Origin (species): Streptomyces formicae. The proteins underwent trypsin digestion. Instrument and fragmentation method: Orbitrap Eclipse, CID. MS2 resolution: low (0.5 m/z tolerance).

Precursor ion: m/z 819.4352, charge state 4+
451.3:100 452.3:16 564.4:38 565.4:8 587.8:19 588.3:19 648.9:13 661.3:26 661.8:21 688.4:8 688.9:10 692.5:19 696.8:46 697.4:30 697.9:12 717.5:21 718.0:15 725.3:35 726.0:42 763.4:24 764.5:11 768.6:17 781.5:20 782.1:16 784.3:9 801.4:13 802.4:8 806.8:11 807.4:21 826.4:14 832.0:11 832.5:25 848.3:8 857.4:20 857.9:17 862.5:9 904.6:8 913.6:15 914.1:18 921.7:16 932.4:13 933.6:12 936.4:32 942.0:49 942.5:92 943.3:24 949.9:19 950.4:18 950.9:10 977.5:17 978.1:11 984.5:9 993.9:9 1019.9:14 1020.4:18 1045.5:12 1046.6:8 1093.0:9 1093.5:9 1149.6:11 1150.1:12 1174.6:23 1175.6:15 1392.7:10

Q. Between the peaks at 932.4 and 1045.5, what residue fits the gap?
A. The two peaks differ by 113.1; this matches leucine or isoleucine (L/I), residue mass 113.1.

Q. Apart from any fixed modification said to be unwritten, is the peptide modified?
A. Yes, list a TMTpro tag on the N-terminus and a TMTpro tag on K25.

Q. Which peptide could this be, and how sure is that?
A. {"(tmtpro)-YGYDEIEFAGYTQGSAGAITLAQLK(tmtpro)": "99%"}

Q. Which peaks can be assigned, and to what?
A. {"451.3": "y1+", "452.3": "y1+ isotope", "564.4": "y2+", "565.4": "y2+ isotope", "688.4": "b3+", "688.9": "y11++", "692.5": "y3+", "696.8": "b9++", "717.5": "y12++", "725.3": "b10++", "763.4": "y4+", "764.5": "y4+ isotope", "781.5": "y13++", "832.0": "y14++", "857.4": "b12++", "913.6": "y15++", "921.7": "b13++", "932.4": "b5+", "942.0": "y16++", "949.9": "b14++", "977.5": "y17++ or y6+", "984.5": "b15-H2O++", "1045.5": "b6+", "1046.6": "b6+ isotope", "1093.0": "b18++", "1149.6": "b19++", "1174.6": "b7+", "1175.6": "b7+ isotope", "1392.7": "b9+"}